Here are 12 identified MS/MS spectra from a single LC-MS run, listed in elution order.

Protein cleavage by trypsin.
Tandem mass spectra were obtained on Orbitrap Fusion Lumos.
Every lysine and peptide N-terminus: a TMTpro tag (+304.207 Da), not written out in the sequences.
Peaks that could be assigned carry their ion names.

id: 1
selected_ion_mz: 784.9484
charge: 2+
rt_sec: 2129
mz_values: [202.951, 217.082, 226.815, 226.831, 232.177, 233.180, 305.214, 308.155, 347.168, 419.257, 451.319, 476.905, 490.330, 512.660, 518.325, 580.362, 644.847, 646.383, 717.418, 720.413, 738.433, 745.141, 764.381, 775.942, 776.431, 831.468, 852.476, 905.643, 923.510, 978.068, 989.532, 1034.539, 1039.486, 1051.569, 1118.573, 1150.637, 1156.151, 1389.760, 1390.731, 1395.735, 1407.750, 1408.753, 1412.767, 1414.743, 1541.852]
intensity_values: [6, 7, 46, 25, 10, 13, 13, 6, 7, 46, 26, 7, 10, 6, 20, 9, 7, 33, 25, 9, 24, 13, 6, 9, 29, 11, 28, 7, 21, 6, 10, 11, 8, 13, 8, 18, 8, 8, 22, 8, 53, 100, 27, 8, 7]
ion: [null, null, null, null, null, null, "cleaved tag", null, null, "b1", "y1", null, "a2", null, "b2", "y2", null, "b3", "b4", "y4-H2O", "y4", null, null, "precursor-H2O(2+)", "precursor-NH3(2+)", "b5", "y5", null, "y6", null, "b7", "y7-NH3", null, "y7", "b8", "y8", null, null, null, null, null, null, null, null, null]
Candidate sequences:
1. NVQANGTEK, 99%
Precursor mass error: +0.5 ppm

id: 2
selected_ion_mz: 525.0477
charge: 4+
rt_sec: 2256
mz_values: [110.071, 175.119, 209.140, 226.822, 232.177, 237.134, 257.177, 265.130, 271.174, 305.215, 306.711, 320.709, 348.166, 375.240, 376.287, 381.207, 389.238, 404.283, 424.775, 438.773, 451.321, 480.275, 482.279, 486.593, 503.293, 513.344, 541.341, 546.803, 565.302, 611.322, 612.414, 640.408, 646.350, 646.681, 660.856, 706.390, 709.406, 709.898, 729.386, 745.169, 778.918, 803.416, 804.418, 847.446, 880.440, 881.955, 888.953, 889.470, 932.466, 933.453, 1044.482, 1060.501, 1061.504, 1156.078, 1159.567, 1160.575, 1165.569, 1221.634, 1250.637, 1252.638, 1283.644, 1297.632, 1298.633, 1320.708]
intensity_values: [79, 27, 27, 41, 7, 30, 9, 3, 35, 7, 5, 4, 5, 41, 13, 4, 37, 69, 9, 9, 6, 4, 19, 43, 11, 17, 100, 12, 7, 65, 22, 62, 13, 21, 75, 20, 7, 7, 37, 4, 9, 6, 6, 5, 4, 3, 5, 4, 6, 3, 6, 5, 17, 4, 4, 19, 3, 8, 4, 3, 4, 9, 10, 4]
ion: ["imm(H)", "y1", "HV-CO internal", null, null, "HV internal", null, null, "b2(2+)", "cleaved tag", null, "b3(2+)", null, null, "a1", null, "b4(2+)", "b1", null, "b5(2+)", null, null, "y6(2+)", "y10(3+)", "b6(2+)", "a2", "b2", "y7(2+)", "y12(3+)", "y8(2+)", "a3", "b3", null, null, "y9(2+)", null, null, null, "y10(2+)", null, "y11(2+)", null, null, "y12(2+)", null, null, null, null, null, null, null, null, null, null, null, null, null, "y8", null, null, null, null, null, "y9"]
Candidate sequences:
1. VHVHVEEGSPKDR, 99%
Precursor mass error: -0.3 ppm

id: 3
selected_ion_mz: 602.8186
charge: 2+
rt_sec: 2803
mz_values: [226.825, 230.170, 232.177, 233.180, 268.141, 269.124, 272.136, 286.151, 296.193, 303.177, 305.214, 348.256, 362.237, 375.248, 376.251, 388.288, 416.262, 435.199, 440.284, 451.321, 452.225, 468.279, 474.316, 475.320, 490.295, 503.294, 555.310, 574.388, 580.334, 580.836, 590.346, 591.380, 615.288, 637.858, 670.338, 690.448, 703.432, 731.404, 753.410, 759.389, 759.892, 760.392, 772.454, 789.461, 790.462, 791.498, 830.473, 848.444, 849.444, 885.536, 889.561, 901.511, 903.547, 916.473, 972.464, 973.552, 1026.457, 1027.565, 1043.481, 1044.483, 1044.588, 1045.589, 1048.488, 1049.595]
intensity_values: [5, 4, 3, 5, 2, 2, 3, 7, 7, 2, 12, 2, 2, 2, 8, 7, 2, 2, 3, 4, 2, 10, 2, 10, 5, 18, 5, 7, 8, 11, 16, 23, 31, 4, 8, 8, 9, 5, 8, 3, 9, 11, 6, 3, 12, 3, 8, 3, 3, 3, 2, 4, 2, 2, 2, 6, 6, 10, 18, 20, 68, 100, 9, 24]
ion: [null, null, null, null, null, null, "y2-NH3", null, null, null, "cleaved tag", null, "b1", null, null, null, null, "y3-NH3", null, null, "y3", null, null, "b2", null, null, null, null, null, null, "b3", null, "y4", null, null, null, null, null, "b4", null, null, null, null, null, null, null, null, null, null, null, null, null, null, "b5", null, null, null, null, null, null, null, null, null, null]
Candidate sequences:
1. GLDYYNR, 90%
Precursor mass error: +1.5 ppm
Another precursor seems to contribute: AVVESIQR, charge 2, m/z 603.36; its peaks: 303.177 = y2, 416.262 = y3, 503.294 = y4, 574.388 = b3, 703.432 = b4, 731.404 = y6, 790.462 = b5, 830.473 = y7, 903.547 = b6

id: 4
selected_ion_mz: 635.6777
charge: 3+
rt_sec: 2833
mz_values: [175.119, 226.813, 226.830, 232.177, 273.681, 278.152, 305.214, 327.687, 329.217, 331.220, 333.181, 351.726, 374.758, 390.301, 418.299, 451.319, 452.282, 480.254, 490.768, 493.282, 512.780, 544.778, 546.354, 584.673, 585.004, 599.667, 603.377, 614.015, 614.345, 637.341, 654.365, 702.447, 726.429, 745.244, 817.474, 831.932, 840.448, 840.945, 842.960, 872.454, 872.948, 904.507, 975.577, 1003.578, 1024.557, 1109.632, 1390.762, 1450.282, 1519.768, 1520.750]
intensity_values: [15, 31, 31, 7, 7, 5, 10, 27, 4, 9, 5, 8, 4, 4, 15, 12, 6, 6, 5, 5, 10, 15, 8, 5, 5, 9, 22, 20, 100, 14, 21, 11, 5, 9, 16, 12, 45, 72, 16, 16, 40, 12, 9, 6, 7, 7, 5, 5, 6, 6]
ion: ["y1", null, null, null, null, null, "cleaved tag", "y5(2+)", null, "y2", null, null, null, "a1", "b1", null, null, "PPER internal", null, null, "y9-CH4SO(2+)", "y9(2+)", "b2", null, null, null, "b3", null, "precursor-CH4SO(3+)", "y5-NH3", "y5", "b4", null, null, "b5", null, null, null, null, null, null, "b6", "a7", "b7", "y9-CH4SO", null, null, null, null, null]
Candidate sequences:
1. LQGVDSVM[Oxidation]TPPERR, 99%
Precursor mass error: +0.1 ppm

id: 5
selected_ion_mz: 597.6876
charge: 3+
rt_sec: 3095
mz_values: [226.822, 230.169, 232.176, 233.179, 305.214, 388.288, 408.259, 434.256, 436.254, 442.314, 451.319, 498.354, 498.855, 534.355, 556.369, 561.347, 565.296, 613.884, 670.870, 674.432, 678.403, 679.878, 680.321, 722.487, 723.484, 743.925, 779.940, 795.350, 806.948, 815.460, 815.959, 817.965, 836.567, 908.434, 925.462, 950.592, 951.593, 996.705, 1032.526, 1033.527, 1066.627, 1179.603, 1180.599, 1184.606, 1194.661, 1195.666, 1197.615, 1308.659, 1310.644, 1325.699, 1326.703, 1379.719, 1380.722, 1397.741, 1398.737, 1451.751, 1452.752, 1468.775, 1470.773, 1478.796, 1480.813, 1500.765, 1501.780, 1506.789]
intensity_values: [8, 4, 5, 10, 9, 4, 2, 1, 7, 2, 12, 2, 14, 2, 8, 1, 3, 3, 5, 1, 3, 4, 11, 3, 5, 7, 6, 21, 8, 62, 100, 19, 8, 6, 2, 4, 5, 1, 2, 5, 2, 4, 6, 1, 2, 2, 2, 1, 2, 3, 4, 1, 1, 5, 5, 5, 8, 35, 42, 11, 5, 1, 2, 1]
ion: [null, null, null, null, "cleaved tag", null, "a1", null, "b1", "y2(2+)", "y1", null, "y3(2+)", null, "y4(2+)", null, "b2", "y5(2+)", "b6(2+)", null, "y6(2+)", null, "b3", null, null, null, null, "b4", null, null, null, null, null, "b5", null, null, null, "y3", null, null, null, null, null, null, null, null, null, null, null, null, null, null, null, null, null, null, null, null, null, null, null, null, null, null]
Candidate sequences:
1. MEDDIKK, 99%
Precursor mass error: -1.1 ppm

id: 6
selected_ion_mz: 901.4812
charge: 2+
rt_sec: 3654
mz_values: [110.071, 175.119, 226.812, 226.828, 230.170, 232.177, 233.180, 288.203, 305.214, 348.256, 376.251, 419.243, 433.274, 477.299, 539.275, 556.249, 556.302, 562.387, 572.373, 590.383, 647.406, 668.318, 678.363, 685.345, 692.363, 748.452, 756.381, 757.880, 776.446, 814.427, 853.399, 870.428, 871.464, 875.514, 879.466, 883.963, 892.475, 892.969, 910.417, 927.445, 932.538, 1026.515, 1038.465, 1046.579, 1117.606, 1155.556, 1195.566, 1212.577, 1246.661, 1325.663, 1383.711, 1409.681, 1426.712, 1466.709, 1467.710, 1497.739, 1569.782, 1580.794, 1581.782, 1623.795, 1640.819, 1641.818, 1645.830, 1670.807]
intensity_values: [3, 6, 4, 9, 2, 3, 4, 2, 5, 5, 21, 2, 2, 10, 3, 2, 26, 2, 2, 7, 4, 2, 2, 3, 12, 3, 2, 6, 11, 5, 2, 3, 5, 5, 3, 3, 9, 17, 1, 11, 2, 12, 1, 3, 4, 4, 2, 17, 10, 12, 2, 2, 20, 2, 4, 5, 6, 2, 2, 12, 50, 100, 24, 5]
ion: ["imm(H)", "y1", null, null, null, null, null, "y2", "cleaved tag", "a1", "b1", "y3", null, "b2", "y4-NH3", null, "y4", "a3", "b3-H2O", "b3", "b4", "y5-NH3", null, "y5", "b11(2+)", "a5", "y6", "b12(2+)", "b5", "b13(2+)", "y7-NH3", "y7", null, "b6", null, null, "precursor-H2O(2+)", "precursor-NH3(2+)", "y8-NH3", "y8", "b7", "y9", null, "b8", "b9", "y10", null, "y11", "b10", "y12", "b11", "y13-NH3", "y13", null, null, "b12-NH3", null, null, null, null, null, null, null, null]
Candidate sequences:
1. ATLGEVGNAEHMLR, 99%
Precursor mass error: +0.1 ppm

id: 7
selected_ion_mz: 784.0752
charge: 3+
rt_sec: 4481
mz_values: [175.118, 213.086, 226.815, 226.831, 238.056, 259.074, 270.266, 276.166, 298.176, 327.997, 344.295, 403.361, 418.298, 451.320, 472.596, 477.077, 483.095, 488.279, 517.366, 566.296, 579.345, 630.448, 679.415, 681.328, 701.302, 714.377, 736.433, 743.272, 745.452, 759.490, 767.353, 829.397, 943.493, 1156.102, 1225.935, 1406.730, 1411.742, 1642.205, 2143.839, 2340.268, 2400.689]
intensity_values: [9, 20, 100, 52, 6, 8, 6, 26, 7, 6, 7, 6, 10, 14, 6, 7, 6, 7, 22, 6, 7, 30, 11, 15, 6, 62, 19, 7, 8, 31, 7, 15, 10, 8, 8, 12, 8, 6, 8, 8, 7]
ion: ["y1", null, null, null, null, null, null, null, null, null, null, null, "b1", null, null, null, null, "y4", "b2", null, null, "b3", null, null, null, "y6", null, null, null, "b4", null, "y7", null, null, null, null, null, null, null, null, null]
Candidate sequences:
1. LVIEM[Oxidation]ETNGTIDPEEAIR, 90%
Precursor mass error: -0.9 ppm

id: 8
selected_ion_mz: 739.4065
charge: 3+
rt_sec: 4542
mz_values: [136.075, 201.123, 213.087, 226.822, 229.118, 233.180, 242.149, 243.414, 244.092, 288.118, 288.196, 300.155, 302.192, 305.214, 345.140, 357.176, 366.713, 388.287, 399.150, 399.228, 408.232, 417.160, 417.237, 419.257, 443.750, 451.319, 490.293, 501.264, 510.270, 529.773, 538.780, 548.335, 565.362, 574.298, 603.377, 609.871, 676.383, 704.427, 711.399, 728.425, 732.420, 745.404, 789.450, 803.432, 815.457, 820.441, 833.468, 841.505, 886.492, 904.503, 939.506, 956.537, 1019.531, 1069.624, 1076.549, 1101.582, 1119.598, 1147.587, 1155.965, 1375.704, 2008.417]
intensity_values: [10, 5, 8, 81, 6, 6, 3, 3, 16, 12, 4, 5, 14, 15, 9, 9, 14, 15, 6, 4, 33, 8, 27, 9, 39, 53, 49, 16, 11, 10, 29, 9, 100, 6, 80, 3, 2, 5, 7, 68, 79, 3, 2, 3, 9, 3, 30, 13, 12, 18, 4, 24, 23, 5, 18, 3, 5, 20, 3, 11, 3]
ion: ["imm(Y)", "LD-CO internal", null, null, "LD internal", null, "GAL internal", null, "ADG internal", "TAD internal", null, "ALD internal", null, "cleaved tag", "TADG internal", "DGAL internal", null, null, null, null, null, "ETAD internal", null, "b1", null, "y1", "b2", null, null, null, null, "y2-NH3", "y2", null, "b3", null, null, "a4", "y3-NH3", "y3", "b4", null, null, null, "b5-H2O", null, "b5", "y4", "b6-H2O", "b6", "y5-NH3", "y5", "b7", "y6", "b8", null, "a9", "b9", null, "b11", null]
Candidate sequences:
1. NAIETADGALDLYNK, 99%
Precursor mass error: -0.2 ppm

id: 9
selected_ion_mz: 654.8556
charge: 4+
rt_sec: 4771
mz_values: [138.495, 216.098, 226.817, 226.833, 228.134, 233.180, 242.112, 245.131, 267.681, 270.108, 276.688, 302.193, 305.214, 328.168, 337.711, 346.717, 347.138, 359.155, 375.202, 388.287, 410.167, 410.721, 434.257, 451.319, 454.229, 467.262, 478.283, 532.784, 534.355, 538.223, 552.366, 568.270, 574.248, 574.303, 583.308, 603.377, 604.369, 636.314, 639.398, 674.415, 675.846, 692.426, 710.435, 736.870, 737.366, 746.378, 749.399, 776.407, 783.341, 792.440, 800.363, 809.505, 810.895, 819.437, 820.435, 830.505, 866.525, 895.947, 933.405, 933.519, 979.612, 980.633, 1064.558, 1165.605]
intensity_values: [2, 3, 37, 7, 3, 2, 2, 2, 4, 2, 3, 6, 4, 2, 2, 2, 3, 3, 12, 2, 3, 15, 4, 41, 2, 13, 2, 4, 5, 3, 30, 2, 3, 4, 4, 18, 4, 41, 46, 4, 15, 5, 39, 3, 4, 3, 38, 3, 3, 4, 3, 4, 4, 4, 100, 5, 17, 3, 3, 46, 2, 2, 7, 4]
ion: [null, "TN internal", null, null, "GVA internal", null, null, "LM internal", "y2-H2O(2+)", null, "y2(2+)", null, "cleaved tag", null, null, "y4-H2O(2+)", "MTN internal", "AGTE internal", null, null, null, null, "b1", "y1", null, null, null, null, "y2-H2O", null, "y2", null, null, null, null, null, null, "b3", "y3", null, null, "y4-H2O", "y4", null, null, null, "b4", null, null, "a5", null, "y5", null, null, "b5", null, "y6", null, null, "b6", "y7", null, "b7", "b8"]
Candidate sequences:
1. ESDLALMTNAGTEIGVASTK, 99%
Precursor mass error: -1.5 ppm

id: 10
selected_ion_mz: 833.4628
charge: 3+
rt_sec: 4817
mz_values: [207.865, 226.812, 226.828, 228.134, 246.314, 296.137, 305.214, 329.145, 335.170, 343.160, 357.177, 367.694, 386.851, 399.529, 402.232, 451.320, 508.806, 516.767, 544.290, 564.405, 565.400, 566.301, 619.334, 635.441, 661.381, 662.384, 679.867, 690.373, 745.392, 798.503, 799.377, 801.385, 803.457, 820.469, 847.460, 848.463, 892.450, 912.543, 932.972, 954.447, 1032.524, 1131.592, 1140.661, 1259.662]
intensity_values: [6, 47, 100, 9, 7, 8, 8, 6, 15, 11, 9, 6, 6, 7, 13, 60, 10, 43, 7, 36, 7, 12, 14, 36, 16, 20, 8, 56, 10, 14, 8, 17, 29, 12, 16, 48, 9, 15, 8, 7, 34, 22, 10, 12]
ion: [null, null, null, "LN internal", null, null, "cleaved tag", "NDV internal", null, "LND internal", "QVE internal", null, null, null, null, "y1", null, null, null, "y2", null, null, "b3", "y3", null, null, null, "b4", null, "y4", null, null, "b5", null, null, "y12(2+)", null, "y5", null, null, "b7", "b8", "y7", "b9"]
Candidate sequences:
1. ENAALNDVQVEVNYAIK, 99%
Precursor mass error: -0.3 ppm

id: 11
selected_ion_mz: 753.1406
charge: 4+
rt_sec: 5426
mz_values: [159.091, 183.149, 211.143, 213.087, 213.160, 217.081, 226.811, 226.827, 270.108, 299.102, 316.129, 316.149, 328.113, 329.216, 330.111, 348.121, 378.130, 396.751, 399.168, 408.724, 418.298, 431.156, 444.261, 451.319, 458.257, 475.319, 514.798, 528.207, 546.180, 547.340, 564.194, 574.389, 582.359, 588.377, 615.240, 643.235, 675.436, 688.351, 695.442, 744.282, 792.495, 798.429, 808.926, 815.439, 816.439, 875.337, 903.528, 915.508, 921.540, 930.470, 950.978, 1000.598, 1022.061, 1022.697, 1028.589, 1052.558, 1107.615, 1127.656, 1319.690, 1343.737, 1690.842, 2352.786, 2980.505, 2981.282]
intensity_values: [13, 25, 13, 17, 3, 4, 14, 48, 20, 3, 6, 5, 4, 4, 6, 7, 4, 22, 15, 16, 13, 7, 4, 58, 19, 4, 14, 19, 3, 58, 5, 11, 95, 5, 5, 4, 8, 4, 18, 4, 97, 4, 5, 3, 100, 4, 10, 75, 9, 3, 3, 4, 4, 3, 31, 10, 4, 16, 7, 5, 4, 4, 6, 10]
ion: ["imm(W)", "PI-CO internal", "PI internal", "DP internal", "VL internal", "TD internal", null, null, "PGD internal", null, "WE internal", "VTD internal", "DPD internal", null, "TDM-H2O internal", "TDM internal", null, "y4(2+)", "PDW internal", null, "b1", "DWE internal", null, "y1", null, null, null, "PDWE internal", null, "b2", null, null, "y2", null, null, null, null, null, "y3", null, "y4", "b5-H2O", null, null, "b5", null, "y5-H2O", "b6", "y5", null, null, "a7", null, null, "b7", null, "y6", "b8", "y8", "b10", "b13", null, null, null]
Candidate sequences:
1. IEPGDVLVTDMTDPDWEPIMK, 99%
Precursor mass error: -1.3 ppm

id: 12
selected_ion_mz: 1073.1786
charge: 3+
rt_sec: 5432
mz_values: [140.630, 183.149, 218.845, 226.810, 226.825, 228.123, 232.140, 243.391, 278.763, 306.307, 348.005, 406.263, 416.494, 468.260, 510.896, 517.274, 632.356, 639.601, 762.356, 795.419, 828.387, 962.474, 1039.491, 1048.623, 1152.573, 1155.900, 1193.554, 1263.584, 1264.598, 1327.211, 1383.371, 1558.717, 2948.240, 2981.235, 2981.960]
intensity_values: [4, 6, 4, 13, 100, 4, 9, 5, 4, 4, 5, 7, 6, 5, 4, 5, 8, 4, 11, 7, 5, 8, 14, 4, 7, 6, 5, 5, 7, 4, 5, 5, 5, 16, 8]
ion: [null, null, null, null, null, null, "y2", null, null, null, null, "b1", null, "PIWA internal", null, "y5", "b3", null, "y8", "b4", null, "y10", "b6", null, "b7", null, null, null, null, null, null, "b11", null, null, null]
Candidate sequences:
1. TPEYDELFSGDPIWATESIGGMGLDGR, 90%
Precursor mass error: -3.3 ppm